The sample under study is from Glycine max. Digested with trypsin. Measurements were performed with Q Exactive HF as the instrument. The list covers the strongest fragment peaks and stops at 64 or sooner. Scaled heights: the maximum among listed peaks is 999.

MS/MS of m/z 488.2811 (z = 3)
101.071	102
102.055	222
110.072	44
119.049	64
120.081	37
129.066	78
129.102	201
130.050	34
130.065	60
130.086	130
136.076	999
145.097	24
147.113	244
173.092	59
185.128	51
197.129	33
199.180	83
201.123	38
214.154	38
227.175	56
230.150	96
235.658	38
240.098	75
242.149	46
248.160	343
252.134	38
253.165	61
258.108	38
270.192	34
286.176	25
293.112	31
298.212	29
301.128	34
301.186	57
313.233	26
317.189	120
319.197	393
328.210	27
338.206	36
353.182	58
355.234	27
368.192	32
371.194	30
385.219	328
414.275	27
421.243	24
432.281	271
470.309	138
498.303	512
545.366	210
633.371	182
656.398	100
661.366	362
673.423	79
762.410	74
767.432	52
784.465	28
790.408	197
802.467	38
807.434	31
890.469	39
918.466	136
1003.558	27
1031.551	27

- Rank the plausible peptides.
  1) IRDLYEQLIATK (confidence 0.99)

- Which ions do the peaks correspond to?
  101.071 (immonium Q), 102.055 (immonium E), 129.102 (y1-H2O), 130.086 (y1-NH3), 136.076 (immonium Y), 145.097 (internal AT-CO), 147.113 (y1), 173.092 (internal AT), 185.128 (internal IA), 199.180 (internal LI-CO), 214.154 (internal QL-CO), 227.175 (internal LI), 230.150 (y2-H2O), 240.098 (internal EQ-H2O), 242.149 (internal QL), 248.160 (y2), 253.165 (b2-NH3), 258.108 (internal EQ), 270.192 (b2), 286.176 (internal IAT), 293.112 (internal YE), 298.212 (internal LIA), 301.186 (y3-H2O), 319.197 (y3), 328.210 (y6-H2O(2+)), 353.182 (internal EQL-H2O), 355.234 (internal QLI), 368.192 (b3-NH3), 371.194 (internal EQL), 385.219 (b3), 414.275 (y4-H2O), 432.281 (y4), 470.309 (a4), 498.303 (b4), 545.366 (y5), 633.371 (a5), 656.398 (y6-NH3), 661.366 (b5), 673.423 (y6), 762.410 (a6), 790.408 (b6), 802.467 (y7), 890.469 (a7), 918.466 (b7), 1003.558 (a8), 1031.551 (b8)

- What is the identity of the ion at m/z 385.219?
  At m/z 385.219: b3, corresponding to the first 3 residues (IRD), charge 1+.

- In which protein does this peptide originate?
  Phosphoribulokinase (LOC100807126, I1L540), residues 387 to 398.

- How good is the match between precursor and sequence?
  Calc. m/z 488.2803, error +1.6 ppm.